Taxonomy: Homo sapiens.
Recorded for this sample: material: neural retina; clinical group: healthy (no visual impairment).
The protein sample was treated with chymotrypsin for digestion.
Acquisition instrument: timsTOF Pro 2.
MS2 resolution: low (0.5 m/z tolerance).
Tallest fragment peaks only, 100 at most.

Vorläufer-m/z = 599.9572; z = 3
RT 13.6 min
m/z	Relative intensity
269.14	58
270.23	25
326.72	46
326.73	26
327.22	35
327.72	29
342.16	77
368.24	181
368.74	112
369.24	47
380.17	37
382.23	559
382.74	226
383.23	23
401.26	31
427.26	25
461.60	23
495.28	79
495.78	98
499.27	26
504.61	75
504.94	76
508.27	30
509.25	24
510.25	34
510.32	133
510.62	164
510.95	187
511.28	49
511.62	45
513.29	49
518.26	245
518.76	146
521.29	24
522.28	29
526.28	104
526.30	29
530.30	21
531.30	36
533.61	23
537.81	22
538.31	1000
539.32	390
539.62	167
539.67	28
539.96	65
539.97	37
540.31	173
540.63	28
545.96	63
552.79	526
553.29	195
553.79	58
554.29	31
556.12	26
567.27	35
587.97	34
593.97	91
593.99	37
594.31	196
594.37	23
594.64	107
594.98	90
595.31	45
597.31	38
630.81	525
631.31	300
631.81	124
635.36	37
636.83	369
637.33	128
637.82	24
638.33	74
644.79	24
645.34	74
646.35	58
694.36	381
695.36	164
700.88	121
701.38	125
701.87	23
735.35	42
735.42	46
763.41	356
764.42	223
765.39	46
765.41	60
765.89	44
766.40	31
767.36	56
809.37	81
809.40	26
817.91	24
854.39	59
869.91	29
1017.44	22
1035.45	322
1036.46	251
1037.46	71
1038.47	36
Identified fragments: [(269.14, "y2"), (382.23, "b6 2+"), (401.26, "b3"), (510.32, "a4 or y13 3+"), (510.95, "b13 3+"), (518.26, "y9 2+"), (526.28, "y4"), (538.31, "b4"), (539.32, "b4 isotope"), (552.79, "b9 2+"), (594.31, "p-H2O 3+"), (597.31, "y5"), (630.81, "y11 2+"), (635.36, "b5"), (636.83, "b11 2+"), (694.36, "y6"), (695.36, "y6 isotope"), (700.88, "b12 2+"), (763.41, "b6"), (764.42, "b6 isotope"), (809.37, "y7"), (1035.45, "y9"), (1036.46, "y9 isotope")]
Top hit: RLMHPQPEDPAKESY - very high
Calculated monoisotopic mass: 1796.8516 Da | Precursor mass error: -1.0 ppm | Backbone bonds with an ion: 10 of 14 | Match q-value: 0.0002 | Protein match: S-arrestin (SAG, P10523) | Residues: 358-372 | Measured neutral mass: 1796.850 Da | Order taken from the database: R1-M3, P7-E8, S14-Y15